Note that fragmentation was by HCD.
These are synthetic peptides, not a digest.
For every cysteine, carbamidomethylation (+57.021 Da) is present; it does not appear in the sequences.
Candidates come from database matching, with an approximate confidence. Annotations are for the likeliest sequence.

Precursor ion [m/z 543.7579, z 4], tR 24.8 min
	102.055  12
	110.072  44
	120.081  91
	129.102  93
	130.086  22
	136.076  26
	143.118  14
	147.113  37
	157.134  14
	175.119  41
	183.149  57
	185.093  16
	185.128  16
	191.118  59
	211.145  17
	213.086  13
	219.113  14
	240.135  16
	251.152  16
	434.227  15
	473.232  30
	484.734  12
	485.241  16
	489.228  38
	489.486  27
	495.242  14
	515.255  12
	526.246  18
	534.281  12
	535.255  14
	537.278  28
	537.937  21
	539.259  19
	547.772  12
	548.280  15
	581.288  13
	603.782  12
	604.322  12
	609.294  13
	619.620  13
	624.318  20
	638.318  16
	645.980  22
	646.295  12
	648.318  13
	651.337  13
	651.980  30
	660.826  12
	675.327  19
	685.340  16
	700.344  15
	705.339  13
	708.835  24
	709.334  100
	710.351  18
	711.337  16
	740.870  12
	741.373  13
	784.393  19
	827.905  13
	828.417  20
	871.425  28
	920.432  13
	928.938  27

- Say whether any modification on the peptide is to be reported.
  No, none to report.

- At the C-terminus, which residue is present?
  The residue is lysine (K).

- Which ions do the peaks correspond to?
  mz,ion
147.113,y1+
434.227,y4+
828.417,y7+
547.772,y9++
604.322,y10++
740.870,y12++
784.393,y13++
827.905,y14++
871.425,y15++
581.288,y15+++
928.938,y16++
619.620,y16+++
651.980,y17+++
219.113,b2+
920.432,b16++
129.102,y1-H2O+
130.086,y1-NH3+
191.118,a2+
539.259,p-H2O++++
102.055,imm(E)
110.072,imm(H)
120.081,imm(F)
741.373,y12++ isotope

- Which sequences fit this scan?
  AFPDSSSCLIHERTHTGEK, secure, 99%

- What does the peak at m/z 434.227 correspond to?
  Peak m/z 434.227 -> y4+: the last 4 residues (TGEK), charge 1+.

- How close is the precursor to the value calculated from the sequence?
  Referenced to the computed m/z of 543.7589, the error is -1.9 ppm.